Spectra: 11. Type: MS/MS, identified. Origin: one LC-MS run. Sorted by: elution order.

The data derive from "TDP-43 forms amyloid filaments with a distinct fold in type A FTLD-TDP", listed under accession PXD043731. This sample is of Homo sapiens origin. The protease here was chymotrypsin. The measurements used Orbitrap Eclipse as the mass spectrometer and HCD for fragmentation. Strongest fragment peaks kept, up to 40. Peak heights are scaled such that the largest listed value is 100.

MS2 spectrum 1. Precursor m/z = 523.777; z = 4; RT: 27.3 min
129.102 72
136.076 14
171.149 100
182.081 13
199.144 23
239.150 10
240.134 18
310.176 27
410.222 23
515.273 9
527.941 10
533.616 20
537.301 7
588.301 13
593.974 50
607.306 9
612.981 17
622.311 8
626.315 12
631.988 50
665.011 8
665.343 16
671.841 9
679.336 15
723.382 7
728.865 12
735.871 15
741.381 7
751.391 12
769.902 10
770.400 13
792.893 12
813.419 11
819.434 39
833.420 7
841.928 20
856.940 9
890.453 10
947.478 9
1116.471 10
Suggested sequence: VVGGPGSGKGTQC[+57.0215]EKIVQKY - 0.99
Intensity explained: 54%
Cleavages seen: 10 of 19
Neutral mass: 2091.079 Da
Peaks accounted for: 182.081 is y1; 310.176 is y2; 537.301 is y4; 769.902 is y13(2+); 813.419 is y14(2+); 841.928 is y15(2+); 890.453 is y16(2+); 593.974 is y16(3+); 612.981 is y17(3+); 947.478 is y18(2+); 631.988 is y18(3+); 665.011 is y19(3+); 199.144 is b2; 833.420 is y15-NH3(2+); 171.149 is a2; 136.076 is immonium Y; 665.343 is y19(3+) isotope; 770.400 is y13(2+) isotope

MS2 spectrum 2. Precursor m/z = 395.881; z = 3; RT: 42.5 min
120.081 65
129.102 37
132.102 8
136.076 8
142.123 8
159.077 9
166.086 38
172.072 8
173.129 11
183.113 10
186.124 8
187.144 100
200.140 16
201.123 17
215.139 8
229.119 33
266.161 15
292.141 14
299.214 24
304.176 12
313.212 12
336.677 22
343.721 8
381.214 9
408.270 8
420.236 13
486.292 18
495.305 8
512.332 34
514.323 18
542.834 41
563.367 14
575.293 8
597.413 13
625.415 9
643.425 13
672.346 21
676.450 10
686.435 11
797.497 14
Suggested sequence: TILDAPGHKSF - 0.99
Intensity explained: 40%
Cleavages seen: 5 of 10
Neutral mass: 1184.621 Da
Peaks accounted for: 166.086 is y1; 381.214 is y3; 575.293 is y5; 672.346 is y6; 336.677 is y6(2+); 215.139 is b2; 187.144 is a2; 292.141 is internal PGH; 420.236 is internal PGHK; 120.081 is immonium F

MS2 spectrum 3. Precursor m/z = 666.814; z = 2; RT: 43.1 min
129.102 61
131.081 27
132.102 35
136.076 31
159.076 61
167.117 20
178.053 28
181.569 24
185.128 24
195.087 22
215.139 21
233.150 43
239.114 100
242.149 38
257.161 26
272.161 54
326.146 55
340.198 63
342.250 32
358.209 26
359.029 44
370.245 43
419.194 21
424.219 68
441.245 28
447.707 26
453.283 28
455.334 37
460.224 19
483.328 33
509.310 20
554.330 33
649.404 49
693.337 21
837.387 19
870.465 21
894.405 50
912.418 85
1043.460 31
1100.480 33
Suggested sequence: THSLGGGTGSGMGTL - 0.99
Intensity explained: 45%
Cleavages seen: 7 of 14
Neutral mass: 1331.613 Da
Peaks accounted for: 132.102 is y1; 233.150 is y2; 894.405 is y11; 239.114 is b2; 326.146 is b3; 912.418 is b11; 1043.460 is b12; 1100.480 is b13; 215.139 is y2-H2O; 272.161 is y3-H2O; 460.224 is y5-H2O; 693.337 is b8-H2O; 419.194 is b10-H2O(2+); 447.707 is b11-H2O(2+); 131.081 is internal GT-CO; 159.076 is internal GT

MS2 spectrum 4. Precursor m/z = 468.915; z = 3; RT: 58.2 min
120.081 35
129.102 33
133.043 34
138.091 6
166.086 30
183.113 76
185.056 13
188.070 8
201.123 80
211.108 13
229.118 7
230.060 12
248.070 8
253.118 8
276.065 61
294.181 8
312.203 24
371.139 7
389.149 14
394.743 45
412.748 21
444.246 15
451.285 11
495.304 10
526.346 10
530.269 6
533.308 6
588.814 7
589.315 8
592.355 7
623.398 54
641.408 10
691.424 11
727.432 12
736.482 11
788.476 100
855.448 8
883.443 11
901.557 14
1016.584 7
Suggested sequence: EVC[+57.0215]DLPVRAAKF - 0.99
Intensity explained: 75%
Cleavages seen: 9 of 11
Neutral mass: 1403.723 Da
Peaks accounted for: 166.086 is y1; 294.181 is y2; 183.113 is y3(2+); 592.355 is y5; 691.424 is y6; 788.476 is y7; 394.743 is y7(2+); 901.557 is y8; 451.285 is y8(2+); 1016.584 is y9; 588.814 is y10(2+); 229.118 is b2; 389.149 is b3; 211.108 is b2-H2O; 371.139 is b3-H2O; 201.123 is a2; 248.070 is internal C[+57.0215]D-CO; 276.065 is internal C[+57.0215]D; 495.304 is internal PVRAA; 623.398 is internal PVRAAK; 120.081 is immonium F; 133.043 is immonium C(cam); 589.315 is y10(2+) isotope

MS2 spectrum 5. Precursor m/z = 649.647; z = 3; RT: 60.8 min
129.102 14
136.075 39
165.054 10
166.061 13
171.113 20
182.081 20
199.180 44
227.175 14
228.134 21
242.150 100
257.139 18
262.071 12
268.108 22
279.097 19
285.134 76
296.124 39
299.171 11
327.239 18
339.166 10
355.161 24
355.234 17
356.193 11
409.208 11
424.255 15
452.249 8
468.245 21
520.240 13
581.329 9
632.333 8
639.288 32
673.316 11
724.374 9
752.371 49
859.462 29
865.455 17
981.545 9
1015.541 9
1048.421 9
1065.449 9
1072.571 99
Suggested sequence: FHPEQLITGKEDAANNY - 0.90
Intensity explained: 42%
Cleavages seen: 6 of 16
Neutral mass: 1945.919 Da
Peaks accounted for: 182.081 is y1; 296.124 is y2; 285.134 is b2; 639.288 is b5; 752.371 is b6; 865.455 is b7; 279.097 is y2-NH3; 1065.449 is y10-NH3; 257.139 is a2; 724.374 is a6; 355.161 is internal PEQ; 355.234 is internal QLI; 468.245 is internal PEQL; 581.329 is internal PEQLI; 136.075 is immonium Y

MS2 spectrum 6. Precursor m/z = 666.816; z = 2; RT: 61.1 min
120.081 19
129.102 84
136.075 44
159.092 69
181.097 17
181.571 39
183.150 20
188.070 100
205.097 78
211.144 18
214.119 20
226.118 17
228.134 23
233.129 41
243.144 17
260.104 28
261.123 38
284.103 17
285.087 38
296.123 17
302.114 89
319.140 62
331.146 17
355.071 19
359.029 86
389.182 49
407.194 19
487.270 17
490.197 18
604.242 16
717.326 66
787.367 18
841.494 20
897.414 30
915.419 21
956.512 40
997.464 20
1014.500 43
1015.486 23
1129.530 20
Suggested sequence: INKMDDPTVNW - 0.99
Intensity explained: 37%
Cleavages seen: 6 of 10
Neutral mass: 1331.617 Da
Peaks accounted for: 205.097 is y1; 319.140 is y2; 228.134 is b2; 487.270 is b4; 717.326 is b6; 915.419 is b8; 1014.500 is b9; 302.114 is y2-NH3; 897.414 is b8-H2O; 997.464 is b9-NH3; 490.197 is internal KMDD; 159.092 is immonium W

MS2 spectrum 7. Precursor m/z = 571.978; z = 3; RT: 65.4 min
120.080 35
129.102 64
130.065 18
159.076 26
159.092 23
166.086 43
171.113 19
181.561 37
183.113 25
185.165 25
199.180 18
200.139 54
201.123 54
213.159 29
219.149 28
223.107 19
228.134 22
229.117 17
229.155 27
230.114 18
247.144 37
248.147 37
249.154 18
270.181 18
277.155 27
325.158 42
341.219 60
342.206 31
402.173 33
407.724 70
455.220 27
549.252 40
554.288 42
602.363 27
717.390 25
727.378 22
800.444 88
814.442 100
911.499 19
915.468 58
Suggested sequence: EVKMEIGLPDEKGRL - 0.90
Intensity explained: 21%
Cleavages seen: 4 of 14
Neutral mass: 1712.912 Da
Peaks accounted for: 602.363 is y5; 717.390 is y6; 814.442 is y7; 407.724 is y7(2+); 229.117 is b2; 201.123 is a2

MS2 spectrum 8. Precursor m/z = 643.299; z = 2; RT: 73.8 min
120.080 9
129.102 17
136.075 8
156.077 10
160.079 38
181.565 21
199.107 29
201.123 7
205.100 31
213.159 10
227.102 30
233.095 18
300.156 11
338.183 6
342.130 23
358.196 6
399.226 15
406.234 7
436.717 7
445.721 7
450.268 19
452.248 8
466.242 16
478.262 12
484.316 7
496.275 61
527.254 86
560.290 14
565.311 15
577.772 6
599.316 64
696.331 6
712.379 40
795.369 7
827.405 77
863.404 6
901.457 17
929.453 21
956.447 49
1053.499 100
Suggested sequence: MTPEDFVQRY - 0.99
Intensity explained: 58%
Cleavages seen: 8 of 9
Neutral mass: 1284.583 Da
Peaks accounted for: 338.183 is y2; 466.242 is y3; 565.311 is y4; 712.379 is y5; 827.405 is y6; 956.447 is y7; 1053.499 is y8; 527.254 is y8(2+); 577.772 is y9(2+); 233.095 is b2; 205.100 is a2; 199.107 is internal TP; 227.102 is internal PE; 342.130 is internal PED; 120.080 is immonium F; 136.075 is immonium Y

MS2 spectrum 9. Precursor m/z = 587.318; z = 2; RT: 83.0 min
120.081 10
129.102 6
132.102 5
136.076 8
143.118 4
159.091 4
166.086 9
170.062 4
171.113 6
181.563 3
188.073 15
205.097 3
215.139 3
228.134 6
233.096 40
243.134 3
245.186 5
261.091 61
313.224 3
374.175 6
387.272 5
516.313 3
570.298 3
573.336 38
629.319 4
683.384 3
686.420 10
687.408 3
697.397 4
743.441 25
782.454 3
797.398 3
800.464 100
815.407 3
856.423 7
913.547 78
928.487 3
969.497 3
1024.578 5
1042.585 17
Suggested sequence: MELGGLGERVL - 0.99
Intensity explained: 80%
Cleavages seen: 9 of 10
Neutral mass: 1172.621 Da
Peaks accounted for: 132.102 is y1; 387.272 is y3; 516.313 is y4; 573.336 is y5; 686.420 is y6; 743.441 is y7; 800.464 is y8; 913.547 is y9; 1042.585 is y10; 261.091 is b2; 374.175 is b3; 782.454 is y8-H2O; 1024.578 is y10-H2O; 233.096 is a2; 143.118 is internal LG-CO; 171.113 is internal LG; 215.139 is internal EL-CO; 228.134 is internal LGG; 243.134 is internal EL

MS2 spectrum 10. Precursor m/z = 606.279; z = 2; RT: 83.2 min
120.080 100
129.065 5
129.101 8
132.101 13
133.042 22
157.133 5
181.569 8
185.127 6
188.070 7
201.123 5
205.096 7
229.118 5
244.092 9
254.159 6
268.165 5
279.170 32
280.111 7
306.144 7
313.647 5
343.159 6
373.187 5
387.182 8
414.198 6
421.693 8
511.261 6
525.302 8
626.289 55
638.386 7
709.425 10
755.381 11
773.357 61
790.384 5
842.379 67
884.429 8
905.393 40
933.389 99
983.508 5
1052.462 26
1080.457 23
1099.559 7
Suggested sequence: RPQEDFC[+57.0215]FL - 0.99
Intensity explained: 68%
Cleavages seen: 6 of 8
Neutral mass: 1210.543 Da
Peaks accounted for: 132.101 is y1; 279.170 is y2; 254.159 is b2; 511.261 is b4; 626.289 is b5; 313.647 is b5(2+); 773.357 is b6; 387.182 is b6(2+); 933.389 is b7; 1080.457 is b8; 905.393 is a7; 1052.462 is a8; 120.080 is immonium F; 133.042 is immonium C(cam)

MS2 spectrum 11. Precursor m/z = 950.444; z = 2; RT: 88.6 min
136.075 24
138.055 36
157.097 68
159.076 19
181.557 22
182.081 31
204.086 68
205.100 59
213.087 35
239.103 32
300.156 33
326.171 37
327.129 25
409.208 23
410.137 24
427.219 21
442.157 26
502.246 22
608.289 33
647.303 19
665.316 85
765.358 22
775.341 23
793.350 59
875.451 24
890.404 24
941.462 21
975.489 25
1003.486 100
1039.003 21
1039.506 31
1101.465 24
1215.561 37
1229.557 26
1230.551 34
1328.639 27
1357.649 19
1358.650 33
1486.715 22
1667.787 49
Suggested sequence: TMPNDDITHPIPDLTGY - 0.90
Intensity explained: 32%
Cleavages seen: 5 of 16
Neutral mass: 1898.873 Da
Peaks accounted for: 182.081 is y1; 239.103 is y2; 665.316 is y6; 875.451 is y8; 1667.787 is y15; 647.303 is y6-H2O; 205.100 is a2; 326.171 is internal IPD; 327.129 is internal PND; 427.219 is internal PDLT; 442.157 is internal PNDD; 136.075 is immonium Y